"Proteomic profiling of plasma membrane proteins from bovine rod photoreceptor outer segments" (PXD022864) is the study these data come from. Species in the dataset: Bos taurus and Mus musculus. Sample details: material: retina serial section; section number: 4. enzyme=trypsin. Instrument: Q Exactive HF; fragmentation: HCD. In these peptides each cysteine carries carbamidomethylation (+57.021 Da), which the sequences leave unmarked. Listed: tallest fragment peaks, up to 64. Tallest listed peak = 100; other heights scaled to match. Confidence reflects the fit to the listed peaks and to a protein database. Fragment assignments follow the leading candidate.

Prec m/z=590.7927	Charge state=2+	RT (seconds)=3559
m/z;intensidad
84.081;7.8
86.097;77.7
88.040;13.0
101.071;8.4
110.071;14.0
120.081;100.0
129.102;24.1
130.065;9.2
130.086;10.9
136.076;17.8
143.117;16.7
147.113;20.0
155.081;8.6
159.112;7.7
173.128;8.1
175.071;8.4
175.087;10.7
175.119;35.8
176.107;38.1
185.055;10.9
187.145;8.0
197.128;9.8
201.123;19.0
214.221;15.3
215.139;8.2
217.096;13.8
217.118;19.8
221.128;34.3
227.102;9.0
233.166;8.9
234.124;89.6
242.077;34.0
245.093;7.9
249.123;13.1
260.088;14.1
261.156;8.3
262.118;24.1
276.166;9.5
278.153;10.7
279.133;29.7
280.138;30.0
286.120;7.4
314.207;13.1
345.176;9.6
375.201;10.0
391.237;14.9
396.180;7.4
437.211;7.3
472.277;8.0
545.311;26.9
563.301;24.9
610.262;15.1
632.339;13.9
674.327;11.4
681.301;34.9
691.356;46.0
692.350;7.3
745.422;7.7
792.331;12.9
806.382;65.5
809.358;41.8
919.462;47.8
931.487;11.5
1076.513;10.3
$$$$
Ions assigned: y1 at 175.12 | y2 at 276.17 | y5 at 563.30 | y6 at 691.36 | y7 at 806.38 | y8 at 919.46 | b2 at 262.12 | b3 at 375.20 | y6-NH3 at 674.33 | b2-NH3 at 245.09 | a2 at 234.12 | internal VT-CO at 173.13 | internal VT at 201.12 | Imm-L/I at 86.10 | Imm-D at 88.04 | Imm-Q at 101.07 | Imm-F at 120.08
Candidate: NFLDQGMVTR (0.99)
Formula: C50H81N15O16S; Mass error: +0.2 ppm; Intensity explained: 45%; Bond coverage: 6 of 9; From protein: Rhodopsin kinase GRK1 (Grk1, Q9WVL4); Organism: Mus musculus; Precursor neutral mass: 1179.571 Da; Stretches of unproven order: N1-F2, G6-V8